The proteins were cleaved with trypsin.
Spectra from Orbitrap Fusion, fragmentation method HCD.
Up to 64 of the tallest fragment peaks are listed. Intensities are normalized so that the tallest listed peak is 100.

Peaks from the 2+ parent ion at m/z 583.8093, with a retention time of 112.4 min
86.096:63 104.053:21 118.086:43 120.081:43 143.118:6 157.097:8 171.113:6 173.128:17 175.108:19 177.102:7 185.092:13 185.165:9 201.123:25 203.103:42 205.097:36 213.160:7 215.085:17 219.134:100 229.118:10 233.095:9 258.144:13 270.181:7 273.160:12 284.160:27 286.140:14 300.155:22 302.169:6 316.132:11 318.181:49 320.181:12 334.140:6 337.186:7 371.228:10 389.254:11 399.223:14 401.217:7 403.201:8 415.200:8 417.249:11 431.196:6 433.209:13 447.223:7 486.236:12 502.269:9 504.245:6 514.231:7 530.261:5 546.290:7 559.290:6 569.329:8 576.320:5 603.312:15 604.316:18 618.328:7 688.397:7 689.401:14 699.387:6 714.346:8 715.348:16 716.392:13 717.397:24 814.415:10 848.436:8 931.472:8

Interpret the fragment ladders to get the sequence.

With a charge of 2+, the precursor at m/z 583.8093 amounts to 1165.604 Da as a neutral molecule.

y series, read from the C-terminus, beginning at water plus a proton (19.018):
y1 118.086: +99.068 = V
y2 219.134: +101.048 = T
y3 320.181: +101.047 = T
Mass difference, last y ion to MH+: 846.43 = unidentified residues

b ladder from the N-terminus, baseline proton = 1.007:
b2 205.097: +204.090 = a gap (could be F + G, in either order)
b3 318.181: +113.084 = L/I
b4 417.249: +99.068 = V
b5 546.290: +129.041 = E
b6 603.312: +57.022 = G
b7 716.392: +113.080 = L/I

Between the cleavages of b 716.392 and y 320.181, by the precursor mass: 131.05 = M

That gives (204.090 Da)LVEGLMTTV; these steps do not settle the rest. Each L may be isoleucine.

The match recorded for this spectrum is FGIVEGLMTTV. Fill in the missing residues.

204.090: FG, 204.090 by calculation
The peptide's calculated mass is 1165.605 Da.

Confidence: 99%
Peak identities:
118.086: y1
219.134: y2
320.181: y3
205.097: b2
318.181: b3
417.249: b4
546.290: b5
603.312: b6
716.392: b7
201.123: y2-H2O
302.169: y3-H2O
433.209: y4-H2O
177.102: a2
389.254: a4
688.397: a7
143.118: GI-CO internal
171.113: GI internal
175.108: TT-CO internal
185.092: TT-H2O internal
185.165: IV-CO internal
203.103: TT internal
213.160: IV internal
215.085: MT-H2O internal
229.118: VE internal
233.095: MT internal
270.181: GIV internal
286.140: VEG internal
300.155: EGL internal
316.132: MTT-H2O internal
334.140: MTT internal
399.223: GIVE internal
403.201: GLMT internal
431.196: EGLM internal
86.096: imm L/I
104.053: imm M
120.081: imm F